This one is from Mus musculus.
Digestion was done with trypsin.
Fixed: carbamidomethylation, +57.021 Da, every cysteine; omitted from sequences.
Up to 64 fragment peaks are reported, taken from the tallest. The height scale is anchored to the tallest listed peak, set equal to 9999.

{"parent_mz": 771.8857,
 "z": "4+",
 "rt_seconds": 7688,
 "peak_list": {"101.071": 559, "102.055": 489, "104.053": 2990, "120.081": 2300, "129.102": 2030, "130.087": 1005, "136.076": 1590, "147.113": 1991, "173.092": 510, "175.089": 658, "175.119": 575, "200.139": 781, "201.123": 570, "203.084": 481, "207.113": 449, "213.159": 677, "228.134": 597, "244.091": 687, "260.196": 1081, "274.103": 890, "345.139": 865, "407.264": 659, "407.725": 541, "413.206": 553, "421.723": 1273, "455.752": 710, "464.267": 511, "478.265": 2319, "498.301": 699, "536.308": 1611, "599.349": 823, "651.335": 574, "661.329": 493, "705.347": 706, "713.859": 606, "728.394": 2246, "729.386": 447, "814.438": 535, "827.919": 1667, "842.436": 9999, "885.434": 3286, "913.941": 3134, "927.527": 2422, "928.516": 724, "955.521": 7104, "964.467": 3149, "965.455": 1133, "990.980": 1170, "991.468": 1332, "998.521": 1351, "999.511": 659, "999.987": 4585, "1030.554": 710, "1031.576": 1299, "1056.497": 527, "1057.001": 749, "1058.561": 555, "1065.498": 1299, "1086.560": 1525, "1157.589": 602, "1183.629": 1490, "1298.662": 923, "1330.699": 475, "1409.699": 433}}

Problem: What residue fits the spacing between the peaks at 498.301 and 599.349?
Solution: They sit 101.048 apart, and that matches threonine (T) (residue mass 101.048).

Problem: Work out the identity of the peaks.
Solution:
147.11	y1
260.20	y2
407.26	y3
536.31	y4
651.34	y5
885.43	y7
998.52	y8
1183.63	y10
1298.66	y11
713.86	y12(2+)
827.92	y14(2+)
913.94	y16(2+)
964.47	y17(2+)
999.99	y18(2+)
1065.50	y19(2+)
498.30	b4
599.35	b5
728.39	b6
842.44	b7
421.72	b7(2+)
955.52	b8
478.27	b8(2+)
1086.56	b9
1157.59	b10
129.10	y1-18
130.09	y1-17
1409.70	y12-17
705.35	y12-17(2+)
990.98	y18-18(2+)
991.47	y18-17(2+)
1056.50	y19-18(2+)
1057.00	y19-17(2+)
120.08	b2-17(2+)
413.21	b7-17(2+)
814.44	a7
927.53	a8
1058.56	a9
173.09	int AT
175.09	int MA-28
200.14	int NL-28
201.12	int IS
203.08	int MA
228.13	int NL
244.09	int EN
274.10	int TGD
345.14	int TEN
101.07	Q immonium
102.06	E immonium
104.05	M immonium

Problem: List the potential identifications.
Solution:
#1 VREITENLMATGDLDQDGKISFDEFIK (99%)

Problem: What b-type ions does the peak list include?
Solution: b4, b5, b6, b7, b8, b9 and b10.